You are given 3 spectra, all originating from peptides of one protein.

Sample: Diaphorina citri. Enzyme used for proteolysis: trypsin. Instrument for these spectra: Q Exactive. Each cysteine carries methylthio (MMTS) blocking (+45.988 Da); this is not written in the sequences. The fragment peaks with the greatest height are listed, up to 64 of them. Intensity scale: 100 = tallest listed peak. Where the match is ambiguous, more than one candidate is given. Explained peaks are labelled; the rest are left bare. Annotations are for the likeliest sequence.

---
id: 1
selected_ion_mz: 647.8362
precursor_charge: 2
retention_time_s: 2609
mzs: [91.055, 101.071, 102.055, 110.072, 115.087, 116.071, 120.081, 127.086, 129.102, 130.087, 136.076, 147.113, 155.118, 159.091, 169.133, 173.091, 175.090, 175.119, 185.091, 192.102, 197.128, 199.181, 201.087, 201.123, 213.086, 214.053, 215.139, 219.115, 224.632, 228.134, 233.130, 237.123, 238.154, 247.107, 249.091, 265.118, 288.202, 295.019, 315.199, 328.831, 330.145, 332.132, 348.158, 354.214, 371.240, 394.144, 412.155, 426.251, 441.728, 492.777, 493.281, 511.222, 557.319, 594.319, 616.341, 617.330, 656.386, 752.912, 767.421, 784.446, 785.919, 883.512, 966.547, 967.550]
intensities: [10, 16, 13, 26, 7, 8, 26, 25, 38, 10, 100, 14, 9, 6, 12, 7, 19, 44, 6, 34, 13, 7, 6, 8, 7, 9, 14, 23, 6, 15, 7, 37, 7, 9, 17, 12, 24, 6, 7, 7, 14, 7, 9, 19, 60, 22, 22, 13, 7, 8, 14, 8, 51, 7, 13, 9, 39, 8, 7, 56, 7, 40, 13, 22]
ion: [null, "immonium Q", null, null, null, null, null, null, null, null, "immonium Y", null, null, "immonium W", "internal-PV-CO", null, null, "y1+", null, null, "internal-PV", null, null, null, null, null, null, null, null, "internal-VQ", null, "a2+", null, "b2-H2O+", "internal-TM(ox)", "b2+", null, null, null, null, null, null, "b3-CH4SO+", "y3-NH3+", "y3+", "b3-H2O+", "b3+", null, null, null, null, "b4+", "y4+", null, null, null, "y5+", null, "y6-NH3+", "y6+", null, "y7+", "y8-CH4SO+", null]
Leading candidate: YTM(ox)VQVWPVR 99%

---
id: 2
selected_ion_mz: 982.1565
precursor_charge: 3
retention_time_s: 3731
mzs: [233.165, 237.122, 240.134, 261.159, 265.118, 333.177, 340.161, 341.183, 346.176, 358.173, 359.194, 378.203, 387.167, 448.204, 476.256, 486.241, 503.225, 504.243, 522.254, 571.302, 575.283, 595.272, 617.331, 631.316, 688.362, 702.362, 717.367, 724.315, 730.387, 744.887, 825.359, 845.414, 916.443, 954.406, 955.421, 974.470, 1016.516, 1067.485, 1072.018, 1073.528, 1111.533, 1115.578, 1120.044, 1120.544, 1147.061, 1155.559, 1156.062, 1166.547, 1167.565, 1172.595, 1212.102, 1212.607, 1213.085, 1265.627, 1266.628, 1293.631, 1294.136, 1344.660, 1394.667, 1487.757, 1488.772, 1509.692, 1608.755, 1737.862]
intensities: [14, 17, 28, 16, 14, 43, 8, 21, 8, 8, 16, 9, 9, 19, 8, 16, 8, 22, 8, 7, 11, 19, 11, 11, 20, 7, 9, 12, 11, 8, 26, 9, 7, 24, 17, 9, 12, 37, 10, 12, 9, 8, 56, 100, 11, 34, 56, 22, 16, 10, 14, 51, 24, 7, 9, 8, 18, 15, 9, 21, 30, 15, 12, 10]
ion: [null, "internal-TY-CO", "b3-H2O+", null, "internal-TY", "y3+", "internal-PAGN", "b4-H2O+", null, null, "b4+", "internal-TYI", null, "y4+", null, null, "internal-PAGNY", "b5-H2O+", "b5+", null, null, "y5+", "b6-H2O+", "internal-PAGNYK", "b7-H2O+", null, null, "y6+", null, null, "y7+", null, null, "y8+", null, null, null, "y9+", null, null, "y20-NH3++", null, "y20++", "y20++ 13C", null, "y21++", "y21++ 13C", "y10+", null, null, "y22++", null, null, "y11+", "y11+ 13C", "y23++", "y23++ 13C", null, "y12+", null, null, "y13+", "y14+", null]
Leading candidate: GTVTYIAPAGNYKVDEVVLETEFDGEK 99%

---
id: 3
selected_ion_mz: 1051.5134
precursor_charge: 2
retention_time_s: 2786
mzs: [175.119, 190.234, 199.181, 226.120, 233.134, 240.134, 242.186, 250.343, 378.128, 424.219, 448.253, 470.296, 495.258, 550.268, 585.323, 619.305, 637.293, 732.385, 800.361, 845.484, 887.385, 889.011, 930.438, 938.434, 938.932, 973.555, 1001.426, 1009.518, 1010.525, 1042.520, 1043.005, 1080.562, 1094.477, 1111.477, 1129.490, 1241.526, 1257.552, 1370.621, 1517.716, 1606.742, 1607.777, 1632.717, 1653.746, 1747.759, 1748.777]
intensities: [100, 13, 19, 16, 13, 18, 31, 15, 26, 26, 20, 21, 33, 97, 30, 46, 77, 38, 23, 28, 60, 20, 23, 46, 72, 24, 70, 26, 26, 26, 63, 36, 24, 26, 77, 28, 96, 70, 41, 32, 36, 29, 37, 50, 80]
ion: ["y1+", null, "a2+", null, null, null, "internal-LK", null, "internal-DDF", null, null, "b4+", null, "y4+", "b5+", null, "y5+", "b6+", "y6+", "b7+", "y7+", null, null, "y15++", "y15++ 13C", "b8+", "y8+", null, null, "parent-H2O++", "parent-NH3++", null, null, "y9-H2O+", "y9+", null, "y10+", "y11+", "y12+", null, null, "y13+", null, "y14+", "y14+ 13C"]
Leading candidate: LLKDDFLQQNSYSPYDR 99%

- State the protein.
  H(+)-transporting two-sector ATPase (LOC103507511, A0A1S3CY29).

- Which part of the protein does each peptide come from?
  GTVTYIAPAGNYKVDEVVLETEFDGEK (172-198), YTMVQVWPVR (201-210), LLKDDFLQQNSYSPYDR (512-528).

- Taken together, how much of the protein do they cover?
  Coverage 9% (54/615 residues).